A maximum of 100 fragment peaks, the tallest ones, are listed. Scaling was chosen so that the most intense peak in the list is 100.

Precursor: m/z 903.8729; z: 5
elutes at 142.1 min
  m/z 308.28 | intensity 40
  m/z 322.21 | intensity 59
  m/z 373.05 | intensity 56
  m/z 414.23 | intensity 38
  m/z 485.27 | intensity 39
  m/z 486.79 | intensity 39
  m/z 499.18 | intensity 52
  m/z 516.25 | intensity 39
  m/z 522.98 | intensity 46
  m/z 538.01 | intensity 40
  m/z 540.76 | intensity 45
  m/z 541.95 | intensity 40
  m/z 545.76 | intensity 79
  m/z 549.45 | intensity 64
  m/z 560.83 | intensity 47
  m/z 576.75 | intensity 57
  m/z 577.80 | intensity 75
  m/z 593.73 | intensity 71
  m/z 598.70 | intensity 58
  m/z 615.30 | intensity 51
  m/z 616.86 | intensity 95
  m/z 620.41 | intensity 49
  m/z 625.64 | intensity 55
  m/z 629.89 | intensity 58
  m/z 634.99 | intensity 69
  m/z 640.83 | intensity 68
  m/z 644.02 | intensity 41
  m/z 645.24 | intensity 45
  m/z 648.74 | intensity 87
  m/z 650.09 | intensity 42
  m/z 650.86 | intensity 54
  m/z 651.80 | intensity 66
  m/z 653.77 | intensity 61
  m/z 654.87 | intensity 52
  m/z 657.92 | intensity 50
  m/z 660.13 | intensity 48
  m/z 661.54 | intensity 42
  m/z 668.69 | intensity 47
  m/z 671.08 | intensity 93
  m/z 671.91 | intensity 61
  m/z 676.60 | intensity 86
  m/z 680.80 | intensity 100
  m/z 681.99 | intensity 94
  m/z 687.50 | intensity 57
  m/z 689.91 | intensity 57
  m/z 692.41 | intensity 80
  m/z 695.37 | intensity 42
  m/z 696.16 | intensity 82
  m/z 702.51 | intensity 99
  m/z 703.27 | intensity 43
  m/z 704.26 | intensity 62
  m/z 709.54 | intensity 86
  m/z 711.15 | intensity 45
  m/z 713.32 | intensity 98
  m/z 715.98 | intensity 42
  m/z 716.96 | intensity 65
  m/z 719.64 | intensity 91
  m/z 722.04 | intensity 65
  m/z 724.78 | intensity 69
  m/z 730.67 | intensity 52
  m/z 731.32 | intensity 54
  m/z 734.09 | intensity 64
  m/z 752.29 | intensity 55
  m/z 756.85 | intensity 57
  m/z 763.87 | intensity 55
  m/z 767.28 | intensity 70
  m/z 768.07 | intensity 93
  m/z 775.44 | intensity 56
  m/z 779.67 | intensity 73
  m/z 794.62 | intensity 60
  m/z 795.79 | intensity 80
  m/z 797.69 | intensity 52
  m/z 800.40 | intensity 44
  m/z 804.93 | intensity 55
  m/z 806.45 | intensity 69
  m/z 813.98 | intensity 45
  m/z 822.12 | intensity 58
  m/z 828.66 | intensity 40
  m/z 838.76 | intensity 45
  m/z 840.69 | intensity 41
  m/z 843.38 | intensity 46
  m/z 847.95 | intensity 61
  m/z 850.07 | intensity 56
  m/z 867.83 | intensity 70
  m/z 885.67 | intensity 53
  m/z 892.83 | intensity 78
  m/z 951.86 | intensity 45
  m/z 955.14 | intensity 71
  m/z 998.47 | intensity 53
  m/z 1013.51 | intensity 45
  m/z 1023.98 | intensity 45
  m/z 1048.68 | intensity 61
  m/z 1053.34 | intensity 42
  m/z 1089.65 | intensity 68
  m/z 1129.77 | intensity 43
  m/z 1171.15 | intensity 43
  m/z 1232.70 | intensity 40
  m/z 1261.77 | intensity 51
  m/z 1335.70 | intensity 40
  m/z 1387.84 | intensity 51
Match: unassigned
Precursor neutral mass: 4514.328 Da

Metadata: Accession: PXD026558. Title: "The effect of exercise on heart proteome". Taxonomy: Mus musculus. Recorded for this sample: strain: C57BL/6J; material: heart left ventricle. Digested with trypsin. Precursors were fragmented using HCD; instrument: Orbitrap Fusion. Fragment m/z values are accurate only to about 0.5.